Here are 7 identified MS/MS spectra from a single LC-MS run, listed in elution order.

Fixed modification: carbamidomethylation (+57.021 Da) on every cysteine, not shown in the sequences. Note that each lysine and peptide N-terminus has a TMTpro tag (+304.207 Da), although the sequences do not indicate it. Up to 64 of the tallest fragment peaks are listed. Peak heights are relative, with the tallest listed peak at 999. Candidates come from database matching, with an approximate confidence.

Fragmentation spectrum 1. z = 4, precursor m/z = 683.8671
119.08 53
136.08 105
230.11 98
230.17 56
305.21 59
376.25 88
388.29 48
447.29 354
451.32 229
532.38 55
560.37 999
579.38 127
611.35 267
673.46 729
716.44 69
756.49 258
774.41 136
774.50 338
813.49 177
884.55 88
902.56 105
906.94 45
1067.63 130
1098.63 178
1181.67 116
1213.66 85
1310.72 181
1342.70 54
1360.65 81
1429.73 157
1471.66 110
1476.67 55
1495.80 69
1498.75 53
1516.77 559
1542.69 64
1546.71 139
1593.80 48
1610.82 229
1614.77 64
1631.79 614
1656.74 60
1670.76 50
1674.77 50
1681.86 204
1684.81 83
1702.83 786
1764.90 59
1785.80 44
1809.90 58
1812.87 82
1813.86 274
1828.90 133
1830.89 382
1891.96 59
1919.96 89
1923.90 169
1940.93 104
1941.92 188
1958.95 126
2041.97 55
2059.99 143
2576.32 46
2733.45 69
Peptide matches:
  AALLTQQADSSEDREPHQK - very high
Modifications: only the fixed ones
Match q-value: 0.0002
Peak labels:
119.08 53 ?
136.08 105 ?
230.11 98 int. TQ
230.17 56 ?
305.21 59 cleaved tag
376.25 88 b1
388.29 48 ?
447.29 354 b2
451.32 229 y1
532.38 55 a3
560.37 999 b3
579.38 127 y2
611.35 267 ?
673.46 729 b4
716.44 69 y3
756.49 258 b5-H2O
774.41 136 ?
774.50 338 b5
813.49 177 y4
884.55 88 b6-H2O
902.56 105 b6
906.94 45 y13-H2O++
1067.63 130 ?
1098.63 178 y6
1181.67 116 ?
1213.66 85 y7
1310.72 181 ?
1342.70 54 y8
1360.65 81 ?
1429.73 157 y9
1471.66 110 ?
1476.67 55 ?
1495.80 69 ?
1498.75 53 y10-H2O
1516.77 559 y10
1542.69 64 ?
1546.71 139 ?
1593.80 48 ?
1610.82 229 ?
1614.77 64 y11-NH3
1631.79 614 y11
1656.74 60 ?
1670.76 50 ?
1674.77 50 ?
1681.86 204 ?
1684.81 83 y12-H2O
1702.83 786 y12
1764.90 59 ?
1785.80 44 ?
1809.90 58 ?
1812.87 82 y13-H2O
1813.86 274 y13-NH3
1828.90 133 ?
1830.89 382 y13
1891.96 59 a15
1919.96 89 b15
1923.90 169 ?
1940.93 104 y14-H2O
1941.92 188 y14-NH3
1958.95 126 y14
2041.97 55 y15-H2O
2059.99 143 y15
2576.32 46 ?
2733.45 69 ?
Further peaks fit a co-eluting peptide: SENKNEGQDAMM[Oxidation]YCK (4+, m/z 684.09): y2 611.35, y3 774.41, b4 1067.63, b5 1181.67, b6 1310.72, b8 1495.80, b9 1610.82, b10 1681.86

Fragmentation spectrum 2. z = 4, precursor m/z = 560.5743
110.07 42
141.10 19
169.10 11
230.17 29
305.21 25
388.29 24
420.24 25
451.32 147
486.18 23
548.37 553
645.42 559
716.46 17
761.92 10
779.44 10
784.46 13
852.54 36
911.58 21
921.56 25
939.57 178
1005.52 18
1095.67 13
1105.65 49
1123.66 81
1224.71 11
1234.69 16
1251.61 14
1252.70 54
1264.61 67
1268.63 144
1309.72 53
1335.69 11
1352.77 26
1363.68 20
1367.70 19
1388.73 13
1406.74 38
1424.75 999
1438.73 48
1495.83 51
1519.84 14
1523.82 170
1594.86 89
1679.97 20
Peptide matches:
  DKSPSEGDVAPPK - very high
Modifications: only the fixed ones
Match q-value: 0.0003
Peak labels:
110.07 42 ?
141.10 19 int. AP-CO
169.10 11 int. AP
230.17 29 ?
305.21 25 cleaved tag
388.29 24 ?
420.24 25 b1
451.32 147 y1
486.18 23 int. PSEGD
548.37 553 y2
645.42 559 y3
716.46 17 y4
761.92 10 ?
779.44 10 ?
784.46 13 ?
852.54 36 b2
911.58 21 a3
921.56 25 b3-H2O
939.57 178 b3
1005.52 18 ?
1095.67 13 ?
1105.65 49 b5-H2O
1123.66 81 b5
1224.71 11 a6
1234.69 16 b6-H2O
1251.61 14 ?
1252.70 54 b6
1264.61 67 ?
1268.63 144 ?
1309.72 53 b7
1335.69 11 ?
1352.77 26 ?
1363.68 20 ?
1367.70 19 ?
1388.73 13 ?
1406.74 38 b8-H2O
1424.75 999 b8
1438.73 48 ?
1495.83 51 a9
1519.84 14 ?
1523.82 170 b9
1594.86 89 b10
1679.97 20 ?

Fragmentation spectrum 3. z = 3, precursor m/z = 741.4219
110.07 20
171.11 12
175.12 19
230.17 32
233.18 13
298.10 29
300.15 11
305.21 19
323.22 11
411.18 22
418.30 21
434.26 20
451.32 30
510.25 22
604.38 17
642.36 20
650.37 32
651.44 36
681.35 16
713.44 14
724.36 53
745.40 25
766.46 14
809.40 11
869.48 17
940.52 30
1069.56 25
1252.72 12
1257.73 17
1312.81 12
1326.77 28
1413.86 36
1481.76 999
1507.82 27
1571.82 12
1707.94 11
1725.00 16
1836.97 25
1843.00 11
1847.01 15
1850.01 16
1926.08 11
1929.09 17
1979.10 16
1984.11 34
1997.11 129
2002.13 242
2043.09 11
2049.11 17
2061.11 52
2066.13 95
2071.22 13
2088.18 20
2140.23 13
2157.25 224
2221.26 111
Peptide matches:
  EM[Oxidation]LDTNKDSLK - high
Modifications: oxidation on M2
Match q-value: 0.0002
Peak labels:
110.07 20 ?
171.11 12 ?
175.12 19 ?
230.17 32 ?
233.18 13 ?
298.10 29 ?
300.15 11 ?
305.21 19 cleaved tag
323.22 11 ?
411.18 22 ?
418.30 21 ?
434.26 20 b1
451.32 30 y1
510.25 22 ?
604.38 17 ?
642.36 20 ?
650.37 32 ?
651.44 36 y3
681.35 16 ?
713.44 14 ?
724.36 53 ?
745.40 25 b4-CH4SO
766.46 14 y4
809.40 11 b4
869.48 17 ?
940.52 30 ?
1069.56 25 ?
1252.72 12 ?
1257.73 17 ?
1312.81 12 y6
1326.77 28 ?
1413.86 36 y7
1481.76 999 ?
1507.82 27 b8-CH4SO
1571.82 12 b8
1707.94 11 b10-CH4SO
1725.00 16 y10-CH4SO
1836.97 25 ?
1843.00 11 ?
1847.01 15 ?
1850.01 16 ?
1926.08 11 ?
1929.09 17 ?
1979.10 16 ?
1984.11 34 ?
1997.11 129 ?
2002.13 242 ?
2043.09 11 ?
2049.11 17 ?
2061.11 52 ?
2066.13 95 ?
2071.22 13 ?
2088.18 20 ?
2140.23 13 ?
2157.25 224 ?
2221.26 111 ?

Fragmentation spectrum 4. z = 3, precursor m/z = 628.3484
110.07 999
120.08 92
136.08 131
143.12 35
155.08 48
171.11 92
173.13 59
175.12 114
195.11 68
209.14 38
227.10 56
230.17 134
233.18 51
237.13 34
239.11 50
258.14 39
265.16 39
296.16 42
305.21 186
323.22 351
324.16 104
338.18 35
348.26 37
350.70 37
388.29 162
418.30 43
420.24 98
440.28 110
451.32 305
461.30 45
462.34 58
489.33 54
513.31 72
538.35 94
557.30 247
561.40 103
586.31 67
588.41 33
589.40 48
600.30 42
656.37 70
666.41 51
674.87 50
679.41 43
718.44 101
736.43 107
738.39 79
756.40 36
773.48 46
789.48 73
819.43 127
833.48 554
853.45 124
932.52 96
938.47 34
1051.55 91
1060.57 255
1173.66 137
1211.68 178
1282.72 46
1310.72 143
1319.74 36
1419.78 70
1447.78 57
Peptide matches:
  IAVQGAEATPGSPGPAR - high
Modifications: only the fixed ones
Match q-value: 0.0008
Peak labels:
110.07 999 ?
120.08 92 ?
136.08 131 ?
143.12 35 ?
155.08 48 ?
171.11 92 ?
173.13 59 ?
175.12 114 y1
195.11 68 ?
209.14 38 ?
227.10 56 ?
230.17 134 ?
233.18 51 ?
237.13 34 ?
239.11 50 ?
258.14 39 ?
265.16 39 ?
296.16 42 ?
305.21 186 cleaved tag
323.22 351 ?
324.16 104 ?
338.18 35 ?
348.26 37 ?
350.70 37 ?
388.29 162 ?
418.30 43 b1
420.24 98 ?
440.28 110 ?
451.32 305 ?
461.30 45 ?
462.34 58 ?
489.33 54 b2
513.31 72 ?
538.35 94 ?
557.30 247 ?
561.40 103 ?
586.31 67 ?
588.41 33 b3
589.40 48 ?
600.30 42 ?
656.37 70 ?
666.41 51 ?
674.87 50 ?
679.41 43 ?
718.44 101 ?
736.43 107 ?
738.39 79 y8
756.40 36 ?
773.48 46 b5
789.48 73 ?
819.43 127 ?
833.48 554 ?
853.45 124 ?
932.52 96 ?
938.47 34 ?
1051.55 91 ?
1060.57 255 ?
1173.66 137 ?
1211.68 178 ?
1282.72 46 ?
1310.72 143 ?
1319.74 36 ?
1419.78 70 ?
1447.78 57 ?

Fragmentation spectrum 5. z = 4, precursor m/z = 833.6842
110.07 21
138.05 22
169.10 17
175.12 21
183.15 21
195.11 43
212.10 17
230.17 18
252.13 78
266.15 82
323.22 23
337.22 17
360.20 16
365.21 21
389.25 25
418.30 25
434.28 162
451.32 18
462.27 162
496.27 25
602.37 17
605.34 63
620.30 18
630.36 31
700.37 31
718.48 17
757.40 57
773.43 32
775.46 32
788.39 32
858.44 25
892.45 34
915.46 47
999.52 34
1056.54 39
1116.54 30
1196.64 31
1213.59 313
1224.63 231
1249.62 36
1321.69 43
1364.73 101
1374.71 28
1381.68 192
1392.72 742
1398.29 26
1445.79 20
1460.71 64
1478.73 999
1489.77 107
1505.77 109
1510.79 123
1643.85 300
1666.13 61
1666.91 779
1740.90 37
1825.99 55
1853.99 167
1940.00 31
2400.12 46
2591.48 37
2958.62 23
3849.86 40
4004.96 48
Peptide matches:
  HYPAPEGPAPAPPGPLPPAPNSGTGPSGVAGGR - very high
Modifications: only the fixed ones
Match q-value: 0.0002
Peak labels:
110.07 21 H immonium
138.05 22 ?
169.10 17 int. PA
175.12 21 y1
183.15 21 ?
195.11 43 int. PP
212.10 17 int. PN
230.17 18 ?
252.13 78 int. PPG
266.15 82 int. PAP
323.22 23 ?
337.22 17 ?
360.20 16 y4
365.21 21 ?
389.25 25 ?
418.30 25 ?
434.28 162 ?
451.32 18 ?
462.27 162 int. PPGPL
496.27 25 ?
602.37 17 ?
605.34 63 b2
620.30 18 ?
630.36 31 ?
700.37 31 y8
718.48 17 ?
757.40 57 y9
773.43 32 b4
775.46 32 ?
788.39 32 ?
858.44 25 y10
892.45 34 ?
915.46 47 y11
999.52 34 b6
1056.54 39 b7
1116.54 30 y13
1196.64 31 a9
1213.59 313 y14
1224.63 231 b9
1249.62 36 ?
1321.69 43 b10
1364.73 101 a11
1374.71 28 b11-H2O
1381.68 192 y16
1392.72 742 b11
1398.29 26 ?
1445.79 20 ?
1460.71 64 y17-H2O
1478.73 999 y17
1489.77 107 b12
1505.77 109 ?
1510.79 123 ?
1643.85 300 b14
1666.13 61 ?
1666.91 779 ?
1740.90 37 b15
1825.99 55 a16
1853.99 167 b16
1940.00 31 y22
2400.12 46 ?
2591.48 37 ?
2958.62 23 ?
3849.86 40 ?
4004.96 48 ?

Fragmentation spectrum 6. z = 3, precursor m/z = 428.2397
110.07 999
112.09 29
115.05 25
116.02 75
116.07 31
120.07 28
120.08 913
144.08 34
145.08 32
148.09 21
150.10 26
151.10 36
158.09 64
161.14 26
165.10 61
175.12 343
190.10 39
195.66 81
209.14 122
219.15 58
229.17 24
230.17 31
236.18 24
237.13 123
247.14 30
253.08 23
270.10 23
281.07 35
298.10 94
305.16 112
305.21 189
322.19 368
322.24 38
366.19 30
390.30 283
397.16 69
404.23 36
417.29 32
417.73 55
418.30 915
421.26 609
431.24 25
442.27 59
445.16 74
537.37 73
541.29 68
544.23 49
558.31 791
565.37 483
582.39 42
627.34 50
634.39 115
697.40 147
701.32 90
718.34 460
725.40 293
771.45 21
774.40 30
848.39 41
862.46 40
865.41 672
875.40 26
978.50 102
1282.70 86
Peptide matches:
  IFCHVFR - very high
Modifications: only the fixed ones
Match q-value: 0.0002
Peak labels:
110.07 999 H immonium
112.09 29 R-NH3 immonium
115.05 25 ?
116.02 75 ?
116.07 31 ?
120.07 28 ?
120.08 913 F immonium
144.08 34 ?
145.08 32 ?
148.09 21 ?
150.10 26 ?
151.10 36 ?
158.09 64 y1-NH3
161.14 26 ?
165.10 61 ?
175.12 343 y1
190.10 39 ?
195.66 81 ?
209.14 122 int. HV-CO
219.15 58 int. VF-CO
229.17 24 ?
230.17 31 ?
236.18 24 ?
237.13 123 int. HV
247.14 30 int. VF
253.08 23 ?
270.10 23 int. CH-CO
281.07 35 ?
298.10 94 int. CH
305.16 112 y2-NH3
305.21 189 cleaved tag
322.19 368 y2
322.24 38 ?
366.19 30 ?
390.30 283 a1
397.16 69 int. CHV
404.23 36 y3-NH3
417.29 32 ?
417.73 55 ?
418.30 915 b1
421.26 609 y3
431.24 25 ?
442.27 59 ?
445.16 74 int. FCH
537.37 73 a2
541.29 68 y4-NH3
544.23 49 int. FCHV
558.31 791 y4
565.37 483 b2
582.39 42 ?
627.34 50 ?
634.39 115 ?
697.40 147 a3
701.32 90 y5-NH3
718.34 460 y5
725.40 293 b3
771.45 21 ?
774.40 30 ?
848.39 41 y6-NH3
862.46 40 b4
865.41 672 y6
875.40 26 ?
978.50 102 ?
1282.70 86 prec

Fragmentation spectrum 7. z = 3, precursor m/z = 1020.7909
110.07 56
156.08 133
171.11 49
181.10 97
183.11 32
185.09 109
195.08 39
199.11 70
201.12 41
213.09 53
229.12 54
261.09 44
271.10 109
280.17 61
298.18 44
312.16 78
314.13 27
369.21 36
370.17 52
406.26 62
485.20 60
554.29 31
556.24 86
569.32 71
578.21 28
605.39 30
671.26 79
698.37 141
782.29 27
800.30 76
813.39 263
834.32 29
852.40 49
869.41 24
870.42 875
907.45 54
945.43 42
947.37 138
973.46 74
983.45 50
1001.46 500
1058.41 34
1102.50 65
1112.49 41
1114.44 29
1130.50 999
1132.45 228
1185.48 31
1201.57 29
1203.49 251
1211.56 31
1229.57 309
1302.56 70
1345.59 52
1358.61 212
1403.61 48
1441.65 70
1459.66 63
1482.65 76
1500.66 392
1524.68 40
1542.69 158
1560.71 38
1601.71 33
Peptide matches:
  TYEDGMEVETTPTVAGQFEDADVDH - very high
Modifications: only the fixed ones
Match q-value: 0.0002
Peak labels:
110.07 56 H immonium
156.08 133 y1
171.11 49 int. VA
181.10 97 int. TP-H2O
183.11 32 int. TV-H2O
185.09 109 ?
195.08 39 ?
199.11 70 int. TP
201.12 41 int. TV
213.09 53 ?
229.12 54 int. EV
261.09 44 int. ME
271.10 109 y2
280.17 61 int. PTV-H2O
298.18 44 int. PTV
312.16 78 ?
314.13 27 ?
369.21 36 int. PTVA
370.17 52 y3
406.26 62 b1
485.20 60 y4
554.29 31 int. PTVAGQ
556.24 86 y5
569.32 71 b2
578.21 28 ?
605.39 30 ?
671.26 79 y6
698.37 141 b3
782.29 27 y7-H2O
800.30 76 y7
813.39 263 b4
834.32 29 ?
852.40 49 b5-H2O
869.41 24 ?
870.42 875 b5
907.45 54 ?
945.43 42 ?
947.37 138 y8
973.46 74 a6
983.45 50 b6-H2O
1001.46 500 b6
1058.41 34 y9-NH3
1102.50 65 a7
1112.49 41 b7-H2O
1114.44 29 y10-H2O
1130.50 999 b7
1132.45 228 y10
1185.48 31 y11-H2O
1201.57 29 a8
1203.49 251 y11
1211.56 31 b8-H2O
1229.57 309 b8
1302.56 70 y12
1345.59 52 ?
1358.61 212 b9
1403.61 48 y13
1441.65 70 b10-H2O
1459.66 63 b10
1482.65 76 y14-H2O
1500.66 392 y14
1524.68 40 ?
1542.69 158 b11-H2O
1560.71 38 b11
1601.71 33 y15

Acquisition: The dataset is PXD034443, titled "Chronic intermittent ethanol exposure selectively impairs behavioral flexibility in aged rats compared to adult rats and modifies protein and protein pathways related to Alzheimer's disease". In terms of species, the sample is from Rattus norvegicus. Experimental condition: material: hippocampus; time: young adult (8 weeks old at start); tmt mix: ethanol gavage and water gavage rats; fraction: 24. The enzyme used for digestion was trypsin. Spectra from Q Exactive HF.